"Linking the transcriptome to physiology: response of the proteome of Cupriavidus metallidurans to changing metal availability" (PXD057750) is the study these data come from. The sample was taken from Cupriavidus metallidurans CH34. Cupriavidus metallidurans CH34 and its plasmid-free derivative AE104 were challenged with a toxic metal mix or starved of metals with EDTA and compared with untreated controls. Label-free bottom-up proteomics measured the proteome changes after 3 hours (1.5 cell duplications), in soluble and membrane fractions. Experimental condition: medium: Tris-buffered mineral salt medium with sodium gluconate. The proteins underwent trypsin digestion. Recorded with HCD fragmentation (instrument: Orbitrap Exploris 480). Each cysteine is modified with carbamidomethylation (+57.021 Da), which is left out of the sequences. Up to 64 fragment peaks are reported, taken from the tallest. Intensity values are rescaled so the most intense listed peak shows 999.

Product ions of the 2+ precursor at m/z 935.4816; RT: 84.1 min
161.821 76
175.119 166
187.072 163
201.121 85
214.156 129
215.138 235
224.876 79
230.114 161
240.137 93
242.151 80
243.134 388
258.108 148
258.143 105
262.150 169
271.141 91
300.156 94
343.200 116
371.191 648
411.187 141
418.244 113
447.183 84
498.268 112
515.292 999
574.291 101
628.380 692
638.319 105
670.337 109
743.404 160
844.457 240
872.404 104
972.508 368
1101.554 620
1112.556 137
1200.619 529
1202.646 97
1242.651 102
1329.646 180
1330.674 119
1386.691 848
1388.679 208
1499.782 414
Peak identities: 175.12 y1 | 262.15 y2 | 418.24 y4 | 515.29 y5 | 628.38 y6 | 743.40 y7 | 844.46 y8 | 972.51 y9 | 1101.55 y10 | 1200.62 y11 | 1329.65 y12 | 1386.69 y13 | 1499.78 y14 | 243.13 b2 | 371.19 b3 | 670.34 b6 | 498.27 y5-NH3 | 215.14 a2 | 343.20 a3 | 187.07 internal GE | 214.16 internal QL-CO | 230.11 internal QT | 242.15 internal QL | 258.11 internal EQ | 300.16 internal LGE
Likeliest peptide: LEQLGEVEQTDLPGVSR
Probability: 99%
Other contenders: none
Modified residues: none
Calculated mass: 1868.9480 Da
Error: +0.4 ppm
Explained intensity: 82%
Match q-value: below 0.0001
Organism: Cupriavidus metallidurans
Precursor neutral mass: 1868.949 Da